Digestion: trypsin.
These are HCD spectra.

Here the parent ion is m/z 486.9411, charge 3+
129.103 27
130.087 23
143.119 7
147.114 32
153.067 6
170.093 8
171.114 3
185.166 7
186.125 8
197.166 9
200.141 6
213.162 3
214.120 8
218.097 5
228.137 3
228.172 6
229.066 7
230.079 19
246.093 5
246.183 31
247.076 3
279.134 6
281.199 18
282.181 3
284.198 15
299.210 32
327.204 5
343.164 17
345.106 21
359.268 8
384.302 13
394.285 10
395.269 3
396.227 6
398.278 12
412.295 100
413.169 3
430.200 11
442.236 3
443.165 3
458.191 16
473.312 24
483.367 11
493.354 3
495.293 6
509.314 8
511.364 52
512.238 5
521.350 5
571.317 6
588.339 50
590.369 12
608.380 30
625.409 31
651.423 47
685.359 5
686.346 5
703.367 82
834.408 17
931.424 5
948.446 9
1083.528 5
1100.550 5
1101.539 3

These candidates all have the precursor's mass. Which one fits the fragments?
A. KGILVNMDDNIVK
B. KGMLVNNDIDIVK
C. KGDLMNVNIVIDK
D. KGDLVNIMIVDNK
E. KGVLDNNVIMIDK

Pick A, KGILVNMDDNIVK. Matches (b and y ions) = 14 for A, 5 for B, 2 for C, 3 for D and 3 for E.

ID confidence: very high
Ion assignments:
129.103,y1-H2O
130.087,y1-NH3
143.119,int. GI-CO
147.114,y1
171.114,int. GI
185.166,int. LV-CO
186.125,b2
200.141,int. NI-CO
213.162,int. LV
214.120,int. VN
218.097,int. NM-CO
228.137,int. NI
228.172,y2-H2O
230.079,int. DN
246.093,int. NM
246.183,y2
247.076,int. MD
281.199,b3-H2O
282.181,b3-NH3
284.198,int. GIL
299.210,b3
327.204,int. LVN
343.164,int. DNI
345.106,int. DDN
359.268,y3
384.302,a4
394.285,b4-H2O
395.269,b4-NH3
412.295,b4
442.236,int. DNIV
458.191,int. DDNI
473.312,y4
483.367,a5
493.354,b5-H2O
511.364,b5
571.317,y5-NH3
588.339,y5
608.380,b6-NH3
625.409,b6
685.359,y6-H2O
686.346,y6-NH3
703.367,y6
834.408,y7
931.424,y8-NH3
948.446,y8
1083.528,b10-NH3
1100.550,b10